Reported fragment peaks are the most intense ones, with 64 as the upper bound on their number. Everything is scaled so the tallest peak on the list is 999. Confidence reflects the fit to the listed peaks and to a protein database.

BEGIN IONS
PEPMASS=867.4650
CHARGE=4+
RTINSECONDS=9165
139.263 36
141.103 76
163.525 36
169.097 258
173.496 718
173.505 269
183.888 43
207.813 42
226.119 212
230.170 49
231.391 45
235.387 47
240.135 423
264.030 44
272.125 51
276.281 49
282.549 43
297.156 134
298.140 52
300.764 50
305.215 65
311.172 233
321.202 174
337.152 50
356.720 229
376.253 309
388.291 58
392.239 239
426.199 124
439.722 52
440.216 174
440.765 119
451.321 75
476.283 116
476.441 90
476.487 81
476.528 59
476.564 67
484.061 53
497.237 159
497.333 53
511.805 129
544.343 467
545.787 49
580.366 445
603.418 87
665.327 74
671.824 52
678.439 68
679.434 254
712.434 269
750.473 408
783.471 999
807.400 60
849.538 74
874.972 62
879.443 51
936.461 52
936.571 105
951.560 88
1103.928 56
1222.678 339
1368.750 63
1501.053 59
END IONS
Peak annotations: y2 +K(+304.21)E at 580.366, y3 +V at 679.434, y4 +A at 750.473, y5 +V at 849.538, y6 +S at 936.571, y15 2+ at 874.972, b1 +(+304.21)-A at 376.253, b3 +PA at 544.343, b5 +PA at 712.434, b6 +A at 783.471, b8 +PA at 951.560, b11 +AAE at 1222.678, int(APA) at 240.135, int(AAE) at 272.125, int(PQA) at 297.156, int(AEP) at 298.140, int(APAA) at 311.172, int(AEPQ) at 426.199, int(PAAAE) at 440.216, int(PQAEA) at 497.237, int(AVK(+304.21)) at 603.418, whole tag at 305.215
Likeliest peptide: (+304.21)-APAPAAPAAAEPQAEAPAAAASSEQSVAVK(+304.21)E
ID confidence: high, 90%
Modifications: a TMTpro tag on the N-terminus and a TMTpro tag on K30
Precursor mass error: +2.1 ppm
Stretches of unproven order: P2-A3, P4-A5, P7-A8, A9-E11, P12-A16, P17-Q25, K30-E31

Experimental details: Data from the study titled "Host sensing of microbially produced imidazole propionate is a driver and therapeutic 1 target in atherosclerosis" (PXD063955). organism=Mus musculus. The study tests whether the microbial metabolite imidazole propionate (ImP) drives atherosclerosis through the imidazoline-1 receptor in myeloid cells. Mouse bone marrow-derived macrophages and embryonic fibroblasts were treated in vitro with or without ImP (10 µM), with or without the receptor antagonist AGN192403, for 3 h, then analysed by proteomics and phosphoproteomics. Peptides were produced with trypsin as the protease. Run on Orbitrap Fusion, fragmented with HCD.